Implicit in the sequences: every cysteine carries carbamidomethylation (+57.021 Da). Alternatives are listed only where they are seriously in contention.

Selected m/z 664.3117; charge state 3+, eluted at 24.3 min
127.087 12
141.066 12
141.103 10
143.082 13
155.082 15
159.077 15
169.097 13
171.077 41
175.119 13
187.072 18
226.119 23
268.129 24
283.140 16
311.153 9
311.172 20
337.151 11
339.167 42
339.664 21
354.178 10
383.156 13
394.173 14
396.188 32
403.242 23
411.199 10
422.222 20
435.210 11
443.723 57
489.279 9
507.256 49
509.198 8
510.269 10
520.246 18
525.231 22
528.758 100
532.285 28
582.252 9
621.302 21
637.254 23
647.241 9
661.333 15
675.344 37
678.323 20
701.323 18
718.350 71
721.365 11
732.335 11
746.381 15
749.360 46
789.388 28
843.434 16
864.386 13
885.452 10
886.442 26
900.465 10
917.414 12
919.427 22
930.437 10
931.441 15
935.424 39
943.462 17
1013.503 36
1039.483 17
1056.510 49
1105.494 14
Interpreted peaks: [(528.758, "y10++"), (718.350, "y6"), (1056.510, "y10"), (339.167, "internal-PGPS"), (935.424, "b11"), (396.188, "internal-PGPSG"), (532.285, "y4"), (403.242, "y3"), (226.119, "internal-AGP"), (525.231, "internal-PGPSGE"), (701.323, "y6-NH3"), (187.072, "b2"), (520.246, "y10-NH3++"), (1039.483, "y10-NH3"), (283.140, "internal-GPQ"), (159.077, "a2"), (661.333, "y5"), (175.119, "y1"), (917.414, "b11-H2O"), (354.178, "internal-AGPQ")]
Match: GEPGSAGPQGPPGPSGEEGK(carb)R
Chance of being right: 40%
Other candidates: other (60%)
Neutral mass: 1989.913 Da

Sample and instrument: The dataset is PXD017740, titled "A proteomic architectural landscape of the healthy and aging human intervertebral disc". Sample species: Homo sapiens. The sample: material: intervertebral disc; extract: 4M guanidine hydrochloride extract, tryptic peptides; fraction: high pH reversed-phase fraction 2. Digestion enzyme: trypsin. How were the spectra acquired? On Orbitrap Fusion Lumos, using HCD.